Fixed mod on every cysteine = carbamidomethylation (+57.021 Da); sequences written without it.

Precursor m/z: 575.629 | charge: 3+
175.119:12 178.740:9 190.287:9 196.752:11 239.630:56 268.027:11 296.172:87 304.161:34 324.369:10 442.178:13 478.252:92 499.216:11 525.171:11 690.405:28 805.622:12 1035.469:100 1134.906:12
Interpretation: RSPHLVPYEQVDER (confidence 90%)
Elemental formula: C75H117N23O24 | Backbone bonds with an ion: 5 of 13 | Observed mass: 1723.865 Da | Order not fixed by the main ion series: R1-H4, P7-D12
Annotation: y8 1035.469, b4 478.252, b5(2+) 296.172, b4(2+) 239.630, y2 304.161, b6 690.405, y1 175.119

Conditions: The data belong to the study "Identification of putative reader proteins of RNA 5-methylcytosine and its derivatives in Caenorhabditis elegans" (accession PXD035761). This sample is of Caenorhabditis elegans origin. Sample details: material: whole worm lysate, RNA bait pulldown; time: gravid adult; medium: NGM plates with E. coli HB101. The digest was prepared with trypsin. The mass spectrometer used for acquisition was Q Exactive. Charge deconvolution was applied to those fragments whose charge was readable.